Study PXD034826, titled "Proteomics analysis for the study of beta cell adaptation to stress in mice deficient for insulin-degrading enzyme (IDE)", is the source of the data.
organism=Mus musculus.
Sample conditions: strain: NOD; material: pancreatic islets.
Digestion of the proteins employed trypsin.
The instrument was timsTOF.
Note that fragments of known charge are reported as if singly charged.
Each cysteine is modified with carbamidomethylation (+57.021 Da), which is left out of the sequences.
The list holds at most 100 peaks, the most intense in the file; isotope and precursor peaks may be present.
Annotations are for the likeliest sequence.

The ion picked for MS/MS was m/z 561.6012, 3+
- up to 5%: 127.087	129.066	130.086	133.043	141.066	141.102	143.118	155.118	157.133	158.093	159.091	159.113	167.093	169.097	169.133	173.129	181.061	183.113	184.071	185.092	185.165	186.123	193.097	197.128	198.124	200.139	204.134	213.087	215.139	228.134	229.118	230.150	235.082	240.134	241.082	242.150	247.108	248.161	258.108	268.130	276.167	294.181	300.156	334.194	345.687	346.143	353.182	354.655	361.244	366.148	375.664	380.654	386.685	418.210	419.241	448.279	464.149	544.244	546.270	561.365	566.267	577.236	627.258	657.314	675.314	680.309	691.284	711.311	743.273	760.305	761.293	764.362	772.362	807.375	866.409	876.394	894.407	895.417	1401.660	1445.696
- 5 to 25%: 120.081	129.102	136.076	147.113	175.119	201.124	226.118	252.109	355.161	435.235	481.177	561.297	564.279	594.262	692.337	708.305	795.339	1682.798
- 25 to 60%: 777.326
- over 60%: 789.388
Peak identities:
175.119 → y1 +R
435.235 → y3 +PY
564.279 → y4 +E
692.337 → y5 +Q
789.388 → y6 +P
252.109 → b2 +NH
366.148 → b3 +N
481.177 → b4 +D
594.262 → b5 +L
708.305 → b6 +N
354.655 → b6++
795.339 → b7 +S
894.407 → b8 +V
158.093 → y1-NH3
418.210 → y3-NH3
546.270 → y4-H2O
675.314 → y5-NH3
772.362 → y6-NH3
386.685 → y6-NH3++
235.082 → b2-NH3
464.149 → b4-NH3
577.236 → b5-NH3
691.284 → b6-NH3
346.143 → b6-NH3++
777.326 → b7-H2O
876.394 → b8-H2O
566.267 → a5
680.309 → a6
866.409 → a8
1682.798 → p
169.133 → internal VP-CO
197.128 → internal VP
198.124 → internal PQ-CO
200.139 → internal LN-CO
201.124 → internal DL-CO
226.118 → internal PQ
228.134 → internal LN
229.118 → internal DL
258.108 → internal QE
355.161 → internal PQE
136.076 → imm. Y
Hits:
1. NHNDLNSVPQEPYR (99%)
Modified residues: none; Elemental formula: C71H107N23O25; Calculated mass: 1681.7808 Da; Mass error: +0.5 ppm; Protein: Lysosomal alpha-glucosidase (Gaa, P70699); Position in protein: 673-686; Protein's organism: Mus musculus